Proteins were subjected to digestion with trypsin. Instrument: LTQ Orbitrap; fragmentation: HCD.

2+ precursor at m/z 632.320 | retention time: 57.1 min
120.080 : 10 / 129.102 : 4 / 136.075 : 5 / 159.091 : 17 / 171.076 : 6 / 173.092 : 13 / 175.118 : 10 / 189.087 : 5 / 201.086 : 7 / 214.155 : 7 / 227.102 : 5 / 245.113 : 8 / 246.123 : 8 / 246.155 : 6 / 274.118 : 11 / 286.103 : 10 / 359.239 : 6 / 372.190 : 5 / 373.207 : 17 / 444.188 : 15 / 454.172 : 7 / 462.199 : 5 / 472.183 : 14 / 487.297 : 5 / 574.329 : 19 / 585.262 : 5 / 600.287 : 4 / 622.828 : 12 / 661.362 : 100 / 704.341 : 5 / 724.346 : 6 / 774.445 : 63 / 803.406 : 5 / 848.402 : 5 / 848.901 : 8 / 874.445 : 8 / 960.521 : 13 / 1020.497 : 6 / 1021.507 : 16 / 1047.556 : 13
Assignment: ESSWLSSQLAR, 99%
Cleavages seen: 9 of 10; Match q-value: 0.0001; Precursor neutral mass: 1262.625 Da
Annotation: 159.091 immonium W; 175.118 y1+; 189.087 a2+; 246.123 internal SW-CO; 246.155 y2+; 274.118 internal SW; 286.103 b3-H2O+; 359.239 y3+; 472.183 b4-H2O+; 487.297 y4+; 574.329 y5+; 585.262 b5-H2O+; 661.362 y6+; 774.445 y7+; 960.521 y8+; 1047.556 y9+